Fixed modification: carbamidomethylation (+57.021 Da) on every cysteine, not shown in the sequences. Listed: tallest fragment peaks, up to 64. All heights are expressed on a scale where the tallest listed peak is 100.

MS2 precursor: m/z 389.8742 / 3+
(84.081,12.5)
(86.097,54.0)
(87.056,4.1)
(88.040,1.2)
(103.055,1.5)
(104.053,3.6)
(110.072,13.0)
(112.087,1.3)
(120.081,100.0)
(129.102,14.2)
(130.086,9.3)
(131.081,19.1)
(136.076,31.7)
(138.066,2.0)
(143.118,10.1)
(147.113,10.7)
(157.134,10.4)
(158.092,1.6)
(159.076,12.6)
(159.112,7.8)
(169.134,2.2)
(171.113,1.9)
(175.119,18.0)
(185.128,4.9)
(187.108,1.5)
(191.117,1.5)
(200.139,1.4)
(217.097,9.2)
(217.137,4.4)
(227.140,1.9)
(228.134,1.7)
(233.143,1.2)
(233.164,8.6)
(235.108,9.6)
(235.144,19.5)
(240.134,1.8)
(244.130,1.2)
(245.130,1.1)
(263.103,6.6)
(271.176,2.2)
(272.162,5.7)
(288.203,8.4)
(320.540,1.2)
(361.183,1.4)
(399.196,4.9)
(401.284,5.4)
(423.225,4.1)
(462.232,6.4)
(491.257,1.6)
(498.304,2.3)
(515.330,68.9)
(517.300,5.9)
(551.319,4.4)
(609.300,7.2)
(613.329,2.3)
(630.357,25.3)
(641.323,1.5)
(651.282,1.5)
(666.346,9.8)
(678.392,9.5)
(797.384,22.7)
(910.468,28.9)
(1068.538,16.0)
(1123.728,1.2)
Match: VSALMDKFEK
Estimated confidence: confident
Also possible: none found
Modifications: none; Formula: C52H86N12O16S; Calculated mass: 1166.6005 Da; Error: +0.2 ppm; Explained intensity: 55%; Backbone bonds with an ion: 8 of 9; Protein match: Charged multivesicular body protein 1b (NEMVEDRAFT_v1g226856, A7S5F7); Observed mass: 1166.601 Da; Order not shown by the fragments: F8-E9
Annotated peaks:
(84.081,12.5) imm K-NH3
(86.097,54.0) imm L/I
(87.056,4.1) none
(88.040,1.2) imm D
(103.055,1.5) none
(104.053,3.6) imm M
(110.072,13.0) none
(112.087,1.3) none
(120.081,100.0) imm F
(129.102,14.2) y1-H2O
(130.086,9.3) y1-NH3
(131.081,19.1) int SA-CO
(136.076,31.7) none
(138.066,2.0) none
(143.118,10.1) none
(147.113,10.7) y1
(157.134,10.4) int AL-CO
(158.092,1.6) none
(159.076,12.6) int SA
(159.112,7.8) a2
(169.134,2.2) none
(171.113,1.9) none
(175.119,18.0) none
(185.128,4.9) int AL
(187.108,1.5) b2
(191.117,1.5) none
(200.139,1.4) none
(217.097,9.2) none
(217.137,4.4) int LM-CO
(227.140,1.9) none
(228.134,1.7) none
(233.143,1.2) none
(233.164,8.6) none
(235.108,9.6) none
(235.144,19.5) none
(240.134,1.8) b3-H2O
(244.130,1.2) int DK
(245.130,1.1) int LM
(263.103,6.6) none
(271.176,2.2) none
(272.162,5.7) int SAL
(288.203,8.4) none
(320.540,1.2) none
(361.183,1.4) none
(399.196,4.9) y6^2
(401.284,5.4) none
(423.225,4.1) y3
(462.232,6.4) none
(491.257,1.6) y8^2
(498.304,2.3) none
(515.330,68.9) none
(517.300,5.9) none
(551.319,4.4) y4
(609.300,7.2) none
(613.329,2.3) none
(630.357,25.3) none
(641.323,1.5) none
(651.282,1.5) none
(666.346,9.8) y5
(678.392,9.5) none
(797.384,22.7) y6
(910.468,28.9) y7
(1068.538,16.0) y9
(1123.728,1.2) none

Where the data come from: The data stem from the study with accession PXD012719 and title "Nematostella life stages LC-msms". The origin of the sample is Nematostella vectensis. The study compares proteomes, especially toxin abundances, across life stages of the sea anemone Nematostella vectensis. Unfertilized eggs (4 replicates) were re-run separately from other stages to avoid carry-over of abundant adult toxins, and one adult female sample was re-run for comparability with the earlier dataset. Proteins were proteolysed with trypsin. The experiment used Q Exactive as its mass spectrometer. Peaks come from MaxQuant's processed lists, in which most multiply charged fragments are given as 1+.